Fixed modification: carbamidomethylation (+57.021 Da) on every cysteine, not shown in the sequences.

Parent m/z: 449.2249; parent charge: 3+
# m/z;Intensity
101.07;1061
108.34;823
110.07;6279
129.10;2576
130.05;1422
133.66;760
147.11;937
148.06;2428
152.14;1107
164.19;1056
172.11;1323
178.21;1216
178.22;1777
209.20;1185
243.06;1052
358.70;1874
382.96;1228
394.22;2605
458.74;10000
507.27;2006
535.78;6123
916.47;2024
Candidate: RHLATHAEPGQE, probability 0.99
Mods: none
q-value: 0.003
Neutral mass: 1344.653 Da
Cleavage: one end was not made by the enzyme
Order not fixed by the main ion series: R1-H6
Peak identities: 458.74 -> b8^2+; 110.07 -> imm. H; 535.78 -> b10^2+; 394.22 -> b7^2+; 148.06 -> y1; 916.47 -> b8; 507.27 -> b9^2+; 358.70 -> b6^2+; 130.05 -> y1-H2O; 101.07 -> imm. Q

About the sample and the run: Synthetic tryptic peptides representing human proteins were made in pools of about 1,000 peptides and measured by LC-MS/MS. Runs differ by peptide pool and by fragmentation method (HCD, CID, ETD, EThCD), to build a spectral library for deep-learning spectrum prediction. Recorded for this sample: run type: standard; material: synthetic tryptic peptide pool. MS instrument: Orbitrap Fusion ETD | fragmentation: HCD. Origin: chemical peptide synthesis.